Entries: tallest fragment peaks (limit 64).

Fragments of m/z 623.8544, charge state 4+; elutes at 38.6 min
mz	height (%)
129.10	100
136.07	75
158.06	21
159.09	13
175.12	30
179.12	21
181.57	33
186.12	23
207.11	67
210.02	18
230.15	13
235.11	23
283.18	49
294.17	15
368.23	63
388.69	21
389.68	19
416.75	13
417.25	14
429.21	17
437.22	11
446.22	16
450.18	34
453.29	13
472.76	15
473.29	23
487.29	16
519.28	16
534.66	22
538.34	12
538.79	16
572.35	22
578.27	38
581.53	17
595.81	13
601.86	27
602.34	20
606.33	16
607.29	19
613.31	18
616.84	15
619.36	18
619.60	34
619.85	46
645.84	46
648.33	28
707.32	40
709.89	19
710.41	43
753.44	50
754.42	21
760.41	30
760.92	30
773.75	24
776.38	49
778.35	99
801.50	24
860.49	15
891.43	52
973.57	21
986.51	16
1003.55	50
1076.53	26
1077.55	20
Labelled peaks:
- y1, 175.12
- y3, 450.18
- y4, 578.27
- y5, 707.32
- y6, 778.35
- y6²⁺, 389.68
- y7, 891.43
- y7²⁺, 446.22
- y9²⁺, 538.79
- y11²⁺, 645.84
- y12²⁺, 709.89
- y13²⁺, 760.41
- y19³⁺, 753.44
- b2, 235.11
- b7, 860.49
- b8, 973.57
- b8²⁺, 487.29
- b10²⁺, 601.86
- b14²⁺, 801.50
- b14³⁺, 534.66
- b15³⁺, 572.35
- y7-H2O²⁺, 437.22
- a2, 207.11
- precursor-H2O⁴⁺, 619.36
- precursor-NH3⁴⁺, 619.60
- int GK, 186.12
- imm. Y, 136.07
- precursor-NH3⁴⁺+i, 619.85
Match: AYEKRVLITKTLGKIAEKC(+57.02)DR 99%
PTMs: carbamidomethylation on C19
Formula: C109H190N32O32S
Calculated mass: 2491.3945 Da
Error: -2.4 ppm
Matched intensity: 51%
Protein: Secretoglobin family 1D member 1 (SCGB1D1, O95968)
Protein's organism: Homo sapiens
Order not shown by the fragments: A1-Y2, E3-L7, T11-L12, G13-K14, C19-D20

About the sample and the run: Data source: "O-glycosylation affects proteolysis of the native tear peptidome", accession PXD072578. Organism: Homo sapiens. Sample details: material: tear fluid; extract: endogenous peptides (10 kDa filtrate). These are peptides measured without any protease digest. Fragmentation was carried out by HCD, with Orbitrap Eclipse as the instrument.